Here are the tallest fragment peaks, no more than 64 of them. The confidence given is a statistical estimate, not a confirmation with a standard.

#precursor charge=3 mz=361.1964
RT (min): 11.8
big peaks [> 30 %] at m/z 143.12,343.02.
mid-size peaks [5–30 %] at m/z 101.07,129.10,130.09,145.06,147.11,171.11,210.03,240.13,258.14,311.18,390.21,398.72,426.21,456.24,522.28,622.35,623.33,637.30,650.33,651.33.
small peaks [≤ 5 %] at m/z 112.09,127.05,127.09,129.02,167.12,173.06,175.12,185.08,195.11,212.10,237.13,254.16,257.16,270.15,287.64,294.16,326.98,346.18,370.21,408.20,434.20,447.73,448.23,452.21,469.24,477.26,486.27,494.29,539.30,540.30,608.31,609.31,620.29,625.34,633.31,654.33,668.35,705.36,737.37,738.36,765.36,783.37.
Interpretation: GLDGPRPNQK
Est. probability: 99%
PTMs: none; Formula: C45H76N16O15; Taxon: Mus musculus; Measured neutral mass: 1080.567 Da
Peak labels:
101.07	immonium Q
112.09	immonium R-NH3
129.10	y1-H2O
130.09	y1-NH3
143.12	a2
145.06	internal DG-CO
147.11	y1
171.11	b2
173.06	internal DG
195.11	y3(2+)
212.10	internal PN
254.16	internal PR
257.16	y2-H2O
258.14	a3
311.18	internal GPR
370.21	y6(2+)
390.21	y7-NH3(2+)
398.72	y7(2+)
426.21	internal DGPR
447.73	y8-NH3(2+)
448.23	y8-NH3(2+) 13C
456.24	y8(2+)
469.24	y4-NH3
486.27	y4
625.34	y5-NH3

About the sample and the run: In terms of species, the sample is from Mus musculus. Recorded for this sample: strain: HEK293T; extract: trypsin digest. The digestion used trypsin. Data acquired on Orbitrap Fusion Lumos.